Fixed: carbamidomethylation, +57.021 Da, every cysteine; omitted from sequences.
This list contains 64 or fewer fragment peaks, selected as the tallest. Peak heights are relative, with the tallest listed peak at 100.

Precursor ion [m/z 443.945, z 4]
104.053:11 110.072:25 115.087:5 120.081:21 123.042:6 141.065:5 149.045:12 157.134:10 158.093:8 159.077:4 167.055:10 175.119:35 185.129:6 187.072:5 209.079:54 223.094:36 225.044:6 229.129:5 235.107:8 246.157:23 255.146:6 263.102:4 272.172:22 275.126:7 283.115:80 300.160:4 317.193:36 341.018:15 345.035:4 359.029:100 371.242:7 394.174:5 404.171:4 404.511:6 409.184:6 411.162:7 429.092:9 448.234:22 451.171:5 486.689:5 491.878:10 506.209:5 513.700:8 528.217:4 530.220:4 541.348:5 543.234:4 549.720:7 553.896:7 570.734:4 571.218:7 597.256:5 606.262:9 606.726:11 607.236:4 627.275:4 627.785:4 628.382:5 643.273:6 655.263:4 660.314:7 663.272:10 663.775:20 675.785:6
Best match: IADFDLSNQAPDMAAR with a calcium ion in place of two protons (+37.947 Da); the site is not settled
Assignment confidence: 90%
Peak assignments:
ion	m/z
imm(M)	104.053
imm(F)	120.081
a2	157.134
y1-NH3	158.093
y1	175.119
b2	185.129
y2-NH3	229.129
y2	246.157
b3	300.160
y3	317.193
y4	448.234
y9^2	506.209
y10^2	549.720
y11-H2O^2	597.256
y11^2	606.262
y12-NH3^2	655.263
y12^2	663.775

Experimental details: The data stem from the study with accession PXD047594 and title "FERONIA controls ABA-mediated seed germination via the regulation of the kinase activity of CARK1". The sample derives from Arabidopsis thaliana. Experimental condition: material: immunoprecipitated protein; extract: immunoprecipitation, tryptic digest. The digesting enzyme was trypsin. Fragment spectra were generated by HCD and measured on Q Exactive HF.